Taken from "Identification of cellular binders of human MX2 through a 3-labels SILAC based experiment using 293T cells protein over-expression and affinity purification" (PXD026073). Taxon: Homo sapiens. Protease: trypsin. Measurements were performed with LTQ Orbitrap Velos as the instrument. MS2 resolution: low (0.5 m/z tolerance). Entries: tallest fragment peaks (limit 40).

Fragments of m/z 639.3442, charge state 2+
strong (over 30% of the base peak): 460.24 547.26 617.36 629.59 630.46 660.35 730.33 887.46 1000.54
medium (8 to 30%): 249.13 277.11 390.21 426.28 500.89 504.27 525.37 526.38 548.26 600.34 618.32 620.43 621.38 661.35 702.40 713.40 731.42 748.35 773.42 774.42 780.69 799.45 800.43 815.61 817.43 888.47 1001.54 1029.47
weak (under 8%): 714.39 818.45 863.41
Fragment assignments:
* 249.13 = a(2)
* 277.11 = b(2)
* 390.21 = b(3)
* 460.24 = y(4)
* 500.89 = y(9)^2
* 504.27 = b(4)
* 547.26 = y(5)
* 548.26 = y(5)+i
* 600.34 = b(5)-NH3
* 617.36 = b(5)
* 618.32 = b(5)+i
* 629.59 = precursor-H2O^2
* 660.35 = y(6)
* 661.35 = y(6)+i
* 702.40 = a(6)
* 713.40 = b(6)-NH3
* 714.39 = b(6)-NH3+i
* 730.33 = b(6)
* 731.42 = b(6)+i
* 773.42 = y(7)
* 774.42 = y(7)+i
* 799.45 = b(7)-H2O
* 800.43 = b(7)-NH3
* 817.43 = b(7)
* 818.45 = b(7)+i
* 887.46 = y(8)
* 888.47 = y(8)+i
* 1000.54 = y(9)
* 1001.54 = y(9)+i
* 1029.47 = b(9)
Peptide: FEINLISPDTK picked at isotope +1
Certainty: probable
Could also be: none
Formula: C58H93N13O19
Theoretical neutral mass: 1275.6711 Da
Intensity explained: 83%
Backbone bonds with an ion: 7 of 10